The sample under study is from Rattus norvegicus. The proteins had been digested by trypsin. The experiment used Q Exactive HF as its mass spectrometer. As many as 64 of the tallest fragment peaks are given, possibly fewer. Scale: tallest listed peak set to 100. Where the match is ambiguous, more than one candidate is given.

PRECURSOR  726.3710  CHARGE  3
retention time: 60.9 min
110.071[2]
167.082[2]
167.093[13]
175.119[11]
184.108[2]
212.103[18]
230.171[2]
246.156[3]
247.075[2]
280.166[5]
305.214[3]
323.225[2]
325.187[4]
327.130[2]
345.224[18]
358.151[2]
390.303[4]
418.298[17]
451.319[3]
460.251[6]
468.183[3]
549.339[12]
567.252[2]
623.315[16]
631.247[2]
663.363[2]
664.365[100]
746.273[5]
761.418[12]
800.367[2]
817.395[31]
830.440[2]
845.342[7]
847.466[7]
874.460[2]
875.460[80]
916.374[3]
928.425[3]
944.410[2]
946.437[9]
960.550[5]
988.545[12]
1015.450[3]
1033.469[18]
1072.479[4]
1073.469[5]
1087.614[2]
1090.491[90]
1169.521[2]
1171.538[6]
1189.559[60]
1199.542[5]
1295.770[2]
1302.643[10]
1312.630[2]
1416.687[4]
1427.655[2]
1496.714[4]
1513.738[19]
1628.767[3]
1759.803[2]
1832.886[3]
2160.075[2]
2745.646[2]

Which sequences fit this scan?
[+304.2071]-IMDPNIVGSEH[+57.0215]YDVAR, 90%

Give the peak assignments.
imm(H) = 110.071, y1 = 175.119, int PN-28 = 184.108, int PN = 212.103, y2 = 246.156, int MD = 247.075, whole tag = 305.214, int PNI = 325.187, int DPN = 327.130, y3 = 345.224, int H[+57.0215]Y = 358.151, a1 = 390.303, b1 = 418.298, y4 = 460.251, int GSEH[+57.0215] = 468.183, b2 = 549.339, y5 = 623.315, b3 = 664.365, b4 = 761.418, y6-17 = 800.367, y6 = 817.395, a5 = 847.466, b5 = 875.460, y7-18 = 928.425, y7 = 946.437, a6 = 960.550, b6 = 988.545, y8-18 = 1015.450, y8 = 1033.469, y9-18 = 1072.479, y9-17 = 1073.469, b7 = 1087.614, y9 = 1090.491, y10-18 = 1171.538, y10 = 1189.559, y11 = 1302.643, y12 = 1416.687, y13-17 = 1496.714, y13 = 1513.738, y14 = 1628.767, y15 = 1759.803, b13 = 1832.886